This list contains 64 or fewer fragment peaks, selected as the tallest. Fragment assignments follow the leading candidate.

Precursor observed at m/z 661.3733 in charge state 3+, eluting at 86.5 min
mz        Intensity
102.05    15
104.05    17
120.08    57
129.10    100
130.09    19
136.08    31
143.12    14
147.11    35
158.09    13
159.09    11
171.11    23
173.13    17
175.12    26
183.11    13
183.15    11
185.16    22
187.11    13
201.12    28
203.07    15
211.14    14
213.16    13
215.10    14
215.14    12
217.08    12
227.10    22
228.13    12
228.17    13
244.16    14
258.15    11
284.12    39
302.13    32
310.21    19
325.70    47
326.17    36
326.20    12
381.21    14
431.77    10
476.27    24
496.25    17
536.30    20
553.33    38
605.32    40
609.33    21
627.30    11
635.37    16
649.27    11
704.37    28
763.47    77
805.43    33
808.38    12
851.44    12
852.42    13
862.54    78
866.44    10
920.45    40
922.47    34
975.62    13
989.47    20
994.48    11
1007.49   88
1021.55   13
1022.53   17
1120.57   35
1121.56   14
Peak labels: y1 147.11, y4 476.27, y5 605.32, y6 704.37, y7 805.43, y8 920.45, y9 1007.49, y10 1120.57, b2 228.17, b5 553.33, b6++ 325.70, b7 763.47, b8 862.54, b8++ 431.77, b9 975.62, y1-H2O 129.10, y1-NH3 130.09, y2-H2O 258.15, y9-H2O 989.47, b2-NH3 211.14, b5-NH3 536.30, internal-LS-CO 173.13, internal-LS-H2O 183.11, internal-LV-CO 185.16, internal-LS 201.12, internal-SD 203.07, internal-LV 213.16, internal-DT 217.08, internal-PE 227.10, internal-VPL 310.21, internal-PEVPLV 635.37, imm E 102.05
Suggested sequence: KVPEVPLVLSDTVESIEK
ID confidence: confident, 99%
Calculated mass: 1981.0983 Da; Share of listed intensity explained: 62%; Taxon: Marchantia polymorpha; Neutral mass: 1981.098 Da; Residues whose order the peaks leave open: K1-V2, P3-V5, S15-E17

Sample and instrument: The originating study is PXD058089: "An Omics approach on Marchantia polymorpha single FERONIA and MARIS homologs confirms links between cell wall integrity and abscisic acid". The sample was prepared from Marchantia polymorpha. Sample conditions: run type: fraction series; material: thallus with rhizoids; pooled conditions: Tak-1, Tak-2, Mpfer-1, Mpmri-1; extract: strong cation exchange fractionation; fraction: SCX fraction 7. The protein sample was treated with trypsin for digestion. Spectra from Q Exactive Plus, fragmentation method HCD.